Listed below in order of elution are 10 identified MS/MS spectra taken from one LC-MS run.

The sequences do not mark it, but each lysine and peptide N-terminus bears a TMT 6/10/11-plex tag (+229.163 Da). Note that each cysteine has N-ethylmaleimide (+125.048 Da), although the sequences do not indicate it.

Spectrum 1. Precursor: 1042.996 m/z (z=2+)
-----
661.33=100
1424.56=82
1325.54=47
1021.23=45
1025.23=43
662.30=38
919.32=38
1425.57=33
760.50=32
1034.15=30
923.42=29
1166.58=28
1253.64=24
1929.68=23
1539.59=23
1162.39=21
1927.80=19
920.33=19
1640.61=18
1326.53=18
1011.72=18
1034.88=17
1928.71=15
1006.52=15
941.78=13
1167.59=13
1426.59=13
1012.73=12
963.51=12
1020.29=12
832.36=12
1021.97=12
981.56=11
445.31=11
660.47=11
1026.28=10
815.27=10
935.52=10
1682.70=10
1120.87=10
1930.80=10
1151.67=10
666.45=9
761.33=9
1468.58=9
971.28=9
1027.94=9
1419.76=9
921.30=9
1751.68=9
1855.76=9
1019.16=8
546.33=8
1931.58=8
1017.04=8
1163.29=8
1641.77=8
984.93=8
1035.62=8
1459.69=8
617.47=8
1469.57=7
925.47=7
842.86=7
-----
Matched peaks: y_4 617.47 | y_6 +TN 832.36 | y_7 +S 919.32 | y_9 +NE 1162.39 | y_10 +Y 1325.54 | y_11 +V 1424.56 | y_12 +D 1539.59 | y_13 +T 1640.61 | b_2 +SQ 445.31 | b_3 +T 546.33 | b_4 +D 661.33 | b_5 +V 760.50 | b_6 +Y 923.42 | b_8 +NE 1166.58 | b_9 +S 1253.64 | b_11 +TN 1468.58 | b_13 +LT 1682.70 | y_6-NH3 815.27 | y_14-NH3 1751.68 | precursor-H2O 2+ 1034.15 | b_4 13C 662.30 | b_5 13C 761.33 | y_7 13C 920.33 | y_9 13C 1163.29 | b_8 13C 1167.59 | y_10 13C 1326.53 | y_11 13C 1425.57 | b_11 13C 1469.57 | y_13 13C 1641.77
Sequence: SQTDVYNESTNLTCR
Estimated probability: 0.99
Explained intensity: 61% | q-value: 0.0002

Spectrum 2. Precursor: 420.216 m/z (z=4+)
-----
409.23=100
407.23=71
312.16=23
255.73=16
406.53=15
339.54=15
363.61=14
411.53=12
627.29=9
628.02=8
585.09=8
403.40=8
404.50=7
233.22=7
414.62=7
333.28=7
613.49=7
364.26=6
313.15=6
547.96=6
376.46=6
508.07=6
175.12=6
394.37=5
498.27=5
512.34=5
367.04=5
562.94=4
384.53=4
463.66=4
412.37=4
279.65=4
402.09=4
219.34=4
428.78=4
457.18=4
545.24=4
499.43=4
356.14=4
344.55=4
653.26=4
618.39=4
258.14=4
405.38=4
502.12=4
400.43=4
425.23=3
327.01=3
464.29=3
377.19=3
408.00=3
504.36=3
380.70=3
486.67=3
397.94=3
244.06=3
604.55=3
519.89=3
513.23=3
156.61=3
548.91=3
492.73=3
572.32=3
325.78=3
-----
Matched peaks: y_1 +R 175.12 | y_2 +H 312.16
Sequence: SFSNSSSFGVHHR
Estimated probability: 0.85
Explained intensity: 5% | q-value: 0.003

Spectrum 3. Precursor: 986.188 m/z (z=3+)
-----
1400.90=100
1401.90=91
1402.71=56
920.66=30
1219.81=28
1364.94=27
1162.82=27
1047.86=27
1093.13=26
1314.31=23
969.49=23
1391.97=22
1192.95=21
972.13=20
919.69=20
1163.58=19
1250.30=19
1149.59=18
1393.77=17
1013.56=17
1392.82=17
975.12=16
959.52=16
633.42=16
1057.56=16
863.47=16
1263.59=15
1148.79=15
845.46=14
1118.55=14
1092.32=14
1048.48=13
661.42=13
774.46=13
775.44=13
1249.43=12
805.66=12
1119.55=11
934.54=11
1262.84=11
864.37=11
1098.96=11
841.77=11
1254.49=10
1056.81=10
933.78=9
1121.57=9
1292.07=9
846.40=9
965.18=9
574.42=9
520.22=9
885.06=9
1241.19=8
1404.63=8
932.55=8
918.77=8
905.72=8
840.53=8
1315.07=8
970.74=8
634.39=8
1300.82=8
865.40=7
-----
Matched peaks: y_3 +SGK 520.22 | y_4 +L 633.42 | y_6 +TE 863.47 | y_8 +EE 1121.57 | y_10 2+ +MK 805.66 | y_16 2+ 1056.81 | y_17 2+ +A 1092.32 | y_18 2+ +L 1148.79 | y_20 2+ +NS 1249.43 | b_3 +TEN 574.42 | b_4 +S 661.42 | b_5 +L 774.46 | b_6 +A 845.46 | b_7 +S 932.55 | b_9 +GE 1118.55 | b_14 2+ 918.77 | b_18 2+ 1162.82 | b_20 2+ +LS 1262.84 | b_16 2+ or y_16-H2O 2+ 1047.86 | y_4 13C 634.39 | b_6 13C 846.40 | y_6 13C 864.37 | b_9 13C 1119.55
Sequence: TENSLASGEASAMKEETELSGK
Estimated probability: 0.99
Explained intensity: 26% | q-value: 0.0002

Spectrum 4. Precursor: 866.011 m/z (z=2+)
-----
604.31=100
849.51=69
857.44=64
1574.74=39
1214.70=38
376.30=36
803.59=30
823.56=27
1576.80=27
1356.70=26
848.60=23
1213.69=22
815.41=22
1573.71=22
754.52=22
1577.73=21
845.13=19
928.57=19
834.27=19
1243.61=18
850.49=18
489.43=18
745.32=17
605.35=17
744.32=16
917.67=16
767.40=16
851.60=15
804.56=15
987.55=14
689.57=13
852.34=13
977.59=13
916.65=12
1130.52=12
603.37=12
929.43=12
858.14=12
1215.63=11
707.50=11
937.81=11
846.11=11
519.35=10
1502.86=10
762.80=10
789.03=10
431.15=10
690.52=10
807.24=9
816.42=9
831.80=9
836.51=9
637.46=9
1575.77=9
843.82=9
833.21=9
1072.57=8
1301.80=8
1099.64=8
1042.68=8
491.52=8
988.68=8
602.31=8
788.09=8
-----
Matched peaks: y_1 +K 376.30 | y_2 +L 489.43 | y_3 +L 602.31 | y_4 +S 689.57 | y_5 +N 803.59 | y_6 +L 916.65 | y_7 +A 987.55 | y_9 +PE 1213.69 | b_3 +GGS 431.15 | b_6 +SPE 744.32 | b_7 +A 815.41 | b_8 +L 928.57 | b_9 +N 1042.68 | y_8-NH3 1099.64 | precursor-H2O 2+ 857.44 | y_5 13C 804.56 | b_7 13C 816.42 | b_8 13C 929.43 | y_7 13C 988.68
Sequence: GGSSPEALNSLLK
Estimated probability: 0.99
Explained intensity: 29% | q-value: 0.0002

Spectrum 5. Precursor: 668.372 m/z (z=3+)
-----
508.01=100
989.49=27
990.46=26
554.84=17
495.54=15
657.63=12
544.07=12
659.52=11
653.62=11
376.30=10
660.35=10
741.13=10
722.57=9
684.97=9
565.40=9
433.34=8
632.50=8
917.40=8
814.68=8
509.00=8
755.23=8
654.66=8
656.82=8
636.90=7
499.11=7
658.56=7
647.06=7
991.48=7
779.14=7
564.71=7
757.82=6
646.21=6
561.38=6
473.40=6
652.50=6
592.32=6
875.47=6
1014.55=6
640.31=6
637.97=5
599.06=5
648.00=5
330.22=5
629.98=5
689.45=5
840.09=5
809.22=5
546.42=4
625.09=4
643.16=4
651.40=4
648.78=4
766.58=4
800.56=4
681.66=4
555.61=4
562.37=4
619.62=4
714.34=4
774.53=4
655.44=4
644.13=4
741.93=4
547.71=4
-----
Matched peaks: y_1 +K 376.30 | y_3 +NA 561.38 | y_4 +Q 689.45 | y_6 +PM 917.40 | y_7 +P 1014.55 | y_7 2+ 508.01 | b_5 875.47 | b_6 +N 989.49 | b_6 2+ 495.54 | b_7 2+ +P 544.07 | b_9 2+ +PM 657.63
Sequence: FHFTINPPMQNAK
Estimated probability: 0.99
Explained intensity: 37% | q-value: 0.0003

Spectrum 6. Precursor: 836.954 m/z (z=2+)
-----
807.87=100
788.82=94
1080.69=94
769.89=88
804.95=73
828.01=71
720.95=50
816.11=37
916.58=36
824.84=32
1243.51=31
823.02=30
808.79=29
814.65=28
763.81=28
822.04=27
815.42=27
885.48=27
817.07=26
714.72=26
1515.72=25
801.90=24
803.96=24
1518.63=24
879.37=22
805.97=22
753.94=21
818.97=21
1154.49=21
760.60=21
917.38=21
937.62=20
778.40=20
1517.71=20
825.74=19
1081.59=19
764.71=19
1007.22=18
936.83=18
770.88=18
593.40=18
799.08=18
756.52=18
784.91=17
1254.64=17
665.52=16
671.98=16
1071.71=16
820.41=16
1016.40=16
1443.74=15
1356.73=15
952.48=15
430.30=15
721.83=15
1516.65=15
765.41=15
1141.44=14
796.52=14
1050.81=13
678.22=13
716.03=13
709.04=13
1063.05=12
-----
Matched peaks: y_6 788.82 | y_8 +YE 1080.69 | y_9 +Y 1243.51 | y_10 +L 1356.73 | b_2 +SL 430.30 | b_3 +Y 593.40 | b_4 +Y 756.52 | b_5 +E 885.48 | b_7 +QQ 1141.44 | b_8 +L 1254.64 | precursor-H2O 2+ 828.01 | y_8 13C 1081.59
Sequence: SLYYEQQLMLR
Estimated probability: 0.99
Explained intensity: 25% | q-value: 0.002

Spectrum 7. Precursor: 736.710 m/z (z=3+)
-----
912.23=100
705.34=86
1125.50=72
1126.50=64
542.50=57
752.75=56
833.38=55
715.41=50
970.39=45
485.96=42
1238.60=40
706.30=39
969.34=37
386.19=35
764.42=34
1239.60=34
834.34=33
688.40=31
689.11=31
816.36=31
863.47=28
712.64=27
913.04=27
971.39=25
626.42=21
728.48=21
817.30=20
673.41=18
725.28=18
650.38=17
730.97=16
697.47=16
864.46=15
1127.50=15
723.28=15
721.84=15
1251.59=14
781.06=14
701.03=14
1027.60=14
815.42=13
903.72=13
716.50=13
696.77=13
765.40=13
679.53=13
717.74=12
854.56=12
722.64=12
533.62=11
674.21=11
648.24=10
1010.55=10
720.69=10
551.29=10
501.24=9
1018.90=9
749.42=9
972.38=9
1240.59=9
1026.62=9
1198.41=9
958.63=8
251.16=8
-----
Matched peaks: y_3 +NPR 386.19 | y_4 +D 501.24 | y_4 2+ 251.16 | y_5 +F 648.24 | y_6 +G 705.34 | y_7 +Q 833.38 | y_8 +H 970.39 | y_8 2+ 485.96 | y_9 2+ +I 542.50 | y_10 +D 1198.41 | y_11 2+ +F 673.41 | y_12 2+ +V 723.28 | b_3 +GYT 551.29 | b_4 +V 650.38 | b_5 +N 764.42 | b_6 +V 863.47 | b_7 +F 1010.55 | b_8 +D 1125.50 | b_9 +I 1238.60 | b_10 2+ +H 688.40 | b_11 2+ +Q 752.75 | b_12 2+ +G 781.06 | b_13 2+ +F 854.56 | b_14 2+ +D 912.23 | b_15 2+ +N 969.34 | y_7-NH3 816.36 | b_10-H2O 2+ 679.53 | precursor-H2O 3+ 730.97 | y_6 13C 706.30 | b_5 13C 765.40 | y_7-NH3 13C 817.30 | y_7 13C 834.34 | b_6 13C 864.46 | y_8 13C 971.39 | b_8 13C 1126.50 | b_9 13C 1239.60
Sequence: GYTVNVFDIHQGFDNPR
Estimated probability: 0.99
Explained intensity: 72% | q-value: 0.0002

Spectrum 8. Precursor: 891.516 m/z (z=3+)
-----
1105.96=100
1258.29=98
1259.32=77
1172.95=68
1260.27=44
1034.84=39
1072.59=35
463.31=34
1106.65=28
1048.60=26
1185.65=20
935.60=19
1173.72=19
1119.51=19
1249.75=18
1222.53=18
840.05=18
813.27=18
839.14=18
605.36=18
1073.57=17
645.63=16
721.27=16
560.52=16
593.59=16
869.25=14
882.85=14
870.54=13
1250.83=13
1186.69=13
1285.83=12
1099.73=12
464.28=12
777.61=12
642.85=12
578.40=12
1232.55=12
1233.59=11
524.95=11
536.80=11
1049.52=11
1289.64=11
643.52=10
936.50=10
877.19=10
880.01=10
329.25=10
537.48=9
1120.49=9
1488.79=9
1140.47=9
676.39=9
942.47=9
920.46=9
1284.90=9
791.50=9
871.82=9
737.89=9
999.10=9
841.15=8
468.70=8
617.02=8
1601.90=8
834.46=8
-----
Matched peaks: y_2 +SK 463.31 | y_3 +D 578.40 | y_4 +K 935.60 | y_5 +H 1072.59 | y_6 +L 1185.65 | y_6 2+ 593.59 | y_7 +V 1284.90 | y_9 2+ +GV 721.27 | y_10 2+ +L 777.61 | y_11 2+ +A 813.27 | y_13 2+ +EE 942.47 | y_14 2+ +N 999.10 | y_15 2+ +A 1034.84 | y_17 2+ +FE 1172.95 | b_1 +V 329.25 | b_3 +FE 605.36 | b_4 +A 676.39 | b_7 2+ +NEE 524.95 | b_8 +A 1119.51 | b_9 +L 1232.55 | b_9 2+ 617.02 | b_10 +G 1289.64 | b_10 2+ 645.63 | b_16 2+ 1105.96 | b_7 or b_15 2+ 1048.60 | y_2 13C 464.28 | y_4 13C 936.50 | y_5 13C 1073.57 | b_8 13C 1120.49 | y_6 13C 1186.69 | b_9 13C 1233.59
Sequence: VFEANEEALGVVLHKDSK
Estimated probability: 0.99
Explained intensity: 51% | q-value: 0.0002

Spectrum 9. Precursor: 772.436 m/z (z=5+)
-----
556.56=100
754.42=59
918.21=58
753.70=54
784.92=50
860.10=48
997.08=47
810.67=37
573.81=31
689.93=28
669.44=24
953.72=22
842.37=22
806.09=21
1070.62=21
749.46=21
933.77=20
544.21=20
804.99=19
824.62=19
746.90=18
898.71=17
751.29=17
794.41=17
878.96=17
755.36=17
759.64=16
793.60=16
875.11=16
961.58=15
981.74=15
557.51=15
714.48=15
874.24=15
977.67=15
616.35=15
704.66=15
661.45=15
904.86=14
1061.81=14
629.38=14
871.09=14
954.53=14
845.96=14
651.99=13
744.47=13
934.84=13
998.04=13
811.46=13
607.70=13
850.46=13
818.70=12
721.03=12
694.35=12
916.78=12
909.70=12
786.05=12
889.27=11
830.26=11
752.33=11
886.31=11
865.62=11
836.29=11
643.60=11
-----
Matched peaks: y_5 694.35 | y_6 +V 793.60 | y_13 2+ 810.67 | y_15 2+ +SQ 918.21 | y_16 2+ +A 953.72 | y_17 2+ +S 997.08 | y_18 2+ +F 1070.62 | b_6 754.42 | b_7 2+ +K 556.56 | b_14 2+ 860.10 | b_15 2+ +F 933.77 | b_6 13C 755.36
Sequence: GALLAVKPLGPTAAFSASQIPSEREDVQYDLR
Estimated probability: 0.90
Explained intensity: 34% | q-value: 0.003

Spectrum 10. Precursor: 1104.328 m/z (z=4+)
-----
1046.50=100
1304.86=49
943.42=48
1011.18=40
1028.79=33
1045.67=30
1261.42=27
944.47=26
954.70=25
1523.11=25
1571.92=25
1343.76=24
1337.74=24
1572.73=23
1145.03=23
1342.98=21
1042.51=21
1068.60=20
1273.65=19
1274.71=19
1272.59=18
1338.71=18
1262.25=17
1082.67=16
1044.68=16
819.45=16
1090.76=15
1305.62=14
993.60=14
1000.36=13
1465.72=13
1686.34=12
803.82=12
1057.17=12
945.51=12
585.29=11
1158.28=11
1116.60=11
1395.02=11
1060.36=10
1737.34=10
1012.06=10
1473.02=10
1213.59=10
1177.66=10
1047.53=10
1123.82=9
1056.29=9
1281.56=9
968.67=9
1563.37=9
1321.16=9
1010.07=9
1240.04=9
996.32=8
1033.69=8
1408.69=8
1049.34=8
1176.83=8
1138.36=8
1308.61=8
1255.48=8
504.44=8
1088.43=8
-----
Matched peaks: y_2 +QK 504.44 | y_6 943.42 | y_7 +T 1044.68 | y_8 +C 1272.59 | b_7 2+ 585.29 | b_14 2+ 954.70 | b_15 2+ +L 1011.18 | b_16 2+ +D 1068.60 | b_20 2+ 1261.42 | b_21 2+ +Y 1342.98 | b_25 2+ 1571.92 | b_26 2+ +C 1686.34 | y_8-NH3 1255.48 | y_6 13C 944.47
Sequence: LGPGEEKPWAIGTLLDTNGLYDEDVCTPDNLQK
Estimated probability: 0.90
Explained intensity: 28% | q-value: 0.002

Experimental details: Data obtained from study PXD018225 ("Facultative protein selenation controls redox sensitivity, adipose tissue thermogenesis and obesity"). This sample is of Mus musculus origin. Peptides were generated by digestion with trypsin. The instrument was LTQ Orbitrap Velos, and the fragmentation method was CID. The fragment scans are low resolution (about ±0.5 m/z).